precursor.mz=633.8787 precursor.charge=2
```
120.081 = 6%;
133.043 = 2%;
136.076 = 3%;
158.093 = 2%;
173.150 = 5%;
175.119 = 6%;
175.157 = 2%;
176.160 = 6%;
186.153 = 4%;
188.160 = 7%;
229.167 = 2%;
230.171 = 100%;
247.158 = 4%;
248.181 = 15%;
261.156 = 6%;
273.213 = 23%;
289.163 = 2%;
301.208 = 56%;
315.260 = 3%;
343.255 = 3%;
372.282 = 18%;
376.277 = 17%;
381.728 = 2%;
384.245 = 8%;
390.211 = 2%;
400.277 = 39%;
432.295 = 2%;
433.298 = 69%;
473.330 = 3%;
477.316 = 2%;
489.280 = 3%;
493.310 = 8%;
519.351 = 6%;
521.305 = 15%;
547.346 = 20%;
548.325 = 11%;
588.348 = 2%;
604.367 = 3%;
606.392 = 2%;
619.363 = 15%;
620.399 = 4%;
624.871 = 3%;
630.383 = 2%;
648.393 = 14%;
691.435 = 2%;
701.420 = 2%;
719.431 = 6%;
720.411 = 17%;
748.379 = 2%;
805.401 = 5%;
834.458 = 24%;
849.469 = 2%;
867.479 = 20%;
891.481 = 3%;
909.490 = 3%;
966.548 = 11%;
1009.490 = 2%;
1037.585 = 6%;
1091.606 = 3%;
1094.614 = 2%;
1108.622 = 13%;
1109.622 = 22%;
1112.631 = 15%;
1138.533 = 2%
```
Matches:
1. [+229.1629]-AVFTADGK[+229.1629]: 99%
Elemental formula: C52[13C]8H97N11[15N]2O16; Precursor error: +3.4 ppm; Matched intensity: 71%; Cleavages seen: 7 of 7; Protein match: Coronin-6 (Coro6, Q920M5); Residues the ladder does not order: none
Ions assigned: 120.081 imm(F), 230.171 cleaved tag, 273.213 a1, 301.208 b1, 372.282 a2, 376.277 y1, 400.277 b2, 433.298 y2, 519.351 a3, 547.346 b3, 548.325 y3, 619.363 y4, 620.399 a4, 624.871 prec-H2O 2+, 630.383 b4-H2O, 648.393 b4, 691.435 a5, 701.420 b5-H2O, 719.431 b5, 720.411 y5, 834.458 b6, 849.469 y6-H2O, 867.479 y6, 891.481 b7, 966.548 y7
Probable second peptide in the scan: [+229.1629]-PGHLQEGFGC[+57.0215]VVTNR, charge 3, m/z 634.00; its peaks: 175.119 y1, 289.163 y2, 384.245 b2, 390.211 y3, 489.280 y4, 521.305 b3, 588.348 y5, 748.379 y6, 805.401 y7, 1009.490 y9, 1138.533 y10

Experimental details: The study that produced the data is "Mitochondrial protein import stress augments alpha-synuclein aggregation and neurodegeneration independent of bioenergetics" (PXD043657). Material from Mus musculus was analysed. Recorded for this sample: material: spinal cord, Triton X-100 insoluble fraction; extract: 0.5% Triton X-100 insoluble fraction. The digesting enzyme was trypsin. MS/MS acquired on Orbitrap Fusion Lumos.